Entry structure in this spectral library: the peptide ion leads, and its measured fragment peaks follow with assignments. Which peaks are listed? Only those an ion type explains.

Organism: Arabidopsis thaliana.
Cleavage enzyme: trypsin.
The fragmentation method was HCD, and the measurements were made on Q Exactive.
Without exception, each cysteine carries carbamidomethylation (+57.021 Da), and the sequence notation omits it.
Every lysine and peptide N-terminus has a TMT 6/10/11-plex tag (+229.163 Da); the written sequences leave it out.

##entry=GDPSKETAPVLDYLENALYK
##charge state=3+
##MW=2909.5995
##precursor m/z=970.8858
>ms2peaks
(169.136, 76) "internal PV-CO"
(197.131, 112) "internal PV"
(230.173, 569) "whole tag"
(287.197, 70) "b1"
(376.282, 469) "y1"
(402.224, 828) "b2"
(536.814, 120) "b6^2"
(539.346, 532) "y2"
(587.338, 280) "b7^2"
(613.845, 115) "b8-H2O^2"
(622.858, 676) "b8^2"
(652.429, 362) "y3"
(671.379, 245) "b9^2"
(671.890, 90) "b9^2 M+1"
(720.918, 454) "b10^2"
(723.475, 181) "y4"
(777.464, 150) "b11^2"
(820.494, 60) "y5-NH3"
(825.962, 69) "b12-H2O^2"
(834.973, 999) "b12^2"
(837.513, 267) "y5"
(843.486, 103) "internal PSKETA"
(916.511, 309) "b13^2"
(949.544, 86) "y6-NH3"
(965.207, 75) "precursor-NH3^3"
(966.556, 266) "y6"
(967.546, 112) "y6 M+1"
(973.049, 175) "b14^2"
(1037.571, 108) "b15^2"
(1038.080, 178) "b15^2 M+1"
(1072.607, 80) "b6"
(1079.648, 142) "y7"
(1086.096, 65) "b16-NH3^2"
(1094.606, 87) "b16^2"
(1130.117, 93) "b17^2"
(1242.708, 143) "y8"
(1244.709, 176) "b8"
(1255.218, 91) "y18^2"
(1340.695, 79) "y9-NH3"
(1357.750, 73) "y9"
Certainty: confident, 99%

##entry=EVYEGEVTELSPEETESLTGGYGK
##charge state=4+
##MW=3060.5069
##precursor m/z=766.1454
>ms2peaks
(136.078, 452) "imm Y"
(159.079, 123) "internal TG"
(173.132, 61) "internal VT-CO"
(183.116, 194) "internal VT-H2O"
(185.095, 94) "internal SP"
(187.075, 168) "internal EG"
(199.111, 111) "internal PE-CO"
(201.127, 131) "internal VT"
(213.091, 124) "internal TE-H2O"
(227.106, 244) "internal PE"
(230.174, 529) "whole tag"
(231.101, 185) "internal TE"
(314.138, 68) "internal SPE"
(356.151, 235) "internal PEE"
(359.221, 95) "b1"
(376.282, 528) "y1"
(433.304, 792) "y2"
(443.185, 63) "internal SPEE"
(457.201, 81) "internal PEET"
(458.288, 166) "b2"
(586.253, 62) "internal PEETE"
(596.369, 253) "y3"
(621.357, 285) "b3"
(653.395, 329) "y4"
(673.278, 81) "internal PEETES"
(710.416, 588) "y5"
(750.401, 412) "b4"
(790.401, 58) "y13-NH3^2"
(807.421, 403) "b5"
(811.466, 433) "y6"
(908.472, 166) "a6"
(924.552, 84) "y7"
(936.467, 999) "b6"
(1011.582, 147) "y8"
(1035.546, 285) "b7"
(1136.585, 73) "b8"
(1140.620, 63) "y9"
(1247.617, 58) "b9-H2O"
(1265.629, 192) "b9"
Certainty: confident, 99%